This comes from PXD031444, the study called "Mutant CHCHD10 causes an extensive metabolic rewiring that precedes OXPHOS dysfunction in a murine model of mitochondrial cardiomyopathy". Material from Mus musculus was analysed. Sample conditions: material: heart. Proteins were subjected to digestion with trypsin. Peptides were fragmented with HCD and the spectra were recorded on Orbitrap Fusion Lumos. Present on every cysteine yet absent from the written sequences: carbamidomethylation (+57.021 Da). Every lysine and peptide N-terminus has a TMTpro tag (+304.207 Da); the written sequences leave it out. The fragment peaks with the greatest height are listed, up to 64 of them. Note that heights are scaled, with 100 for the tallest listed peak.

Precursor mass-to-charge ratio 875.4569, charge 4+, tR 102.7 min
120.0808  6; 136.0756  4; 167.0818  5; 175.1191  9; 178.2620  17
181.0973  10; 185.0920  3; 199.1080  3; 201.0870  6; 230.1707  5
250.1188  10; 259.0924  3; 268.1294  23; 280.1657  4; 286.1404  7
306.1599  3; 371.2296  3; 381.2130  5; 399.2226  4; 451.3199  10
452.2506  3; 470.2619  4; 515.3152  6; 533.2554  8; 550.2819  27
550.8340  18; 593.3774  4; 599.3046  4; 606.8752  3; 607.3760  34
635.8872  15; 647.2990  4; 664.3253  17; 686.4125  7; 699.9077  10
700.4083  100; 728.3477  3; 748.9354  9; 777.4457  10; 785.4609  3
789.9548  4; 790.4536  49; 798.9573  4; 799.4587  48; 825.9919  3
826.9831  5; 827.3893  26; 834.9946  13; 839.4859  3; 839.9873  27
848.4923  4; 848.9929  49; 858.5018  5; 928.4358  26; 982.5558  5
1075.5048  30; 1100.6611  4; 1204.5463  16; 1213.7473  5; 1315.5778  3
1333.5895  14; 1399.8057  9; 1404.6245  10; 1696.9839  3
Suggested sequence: EKYAIGEPTVPSTLAEEFTYNPFMR
Match confidence: 0.99
Elemental formula: C148[13C]14H246N32[15N]4O47S; Error: -1.5 ppm; Share of listed intensity explained: 83%; Source protein: Hydroxyacylglutathione hydrolase, mitochondrial (Hagh, Q99KB8); Position in protein: 251-275; Organism: Mus musculus; Observed mass: 3497.798 Da
Fragment matches:
120.0808 → immonium F
136.0756 → immonium Y
167.0818 → int PS-H2O
175.1191 → y1+
181.0973 → int PT-H2O
185.0920 → int PS
199.1080 → int PT
201.0870 → int AE
259.0924 → int EE
268.1294 → int PST-H2O
286.1404 → int PST
306.1599 → y2+
399.2226 → int PSTL
470.2619 → int PSTLA
515.3152 → b3++
533.2554 → y4-NH3+
550.2819 → y4+
550.8340 → b4++
599.3046 → int PSTLAE
607.3760 → b5++
635.8872 → b6++
647.2990 → y5-NH3+
664.3253 → y5+
700.4083 → b7++
748.9354 → b8++
790.4536 → b9-H2O++
799.4587 → b9++
827.3893 → y6+
839.9873 → b10-H2O++
848.9929 → b10++
928.4358 → y7+
982.5558 → b13-H2O++
1075.5048 → y8+
1100.6611 → b4+
1204.5463 → y9+
1213.7473 → b5+
1315.5778 → y10-H2O+
1333.5895 → y10+
1399.8057 → b7+
1404.6245 → y11+
1696.9839 → b10+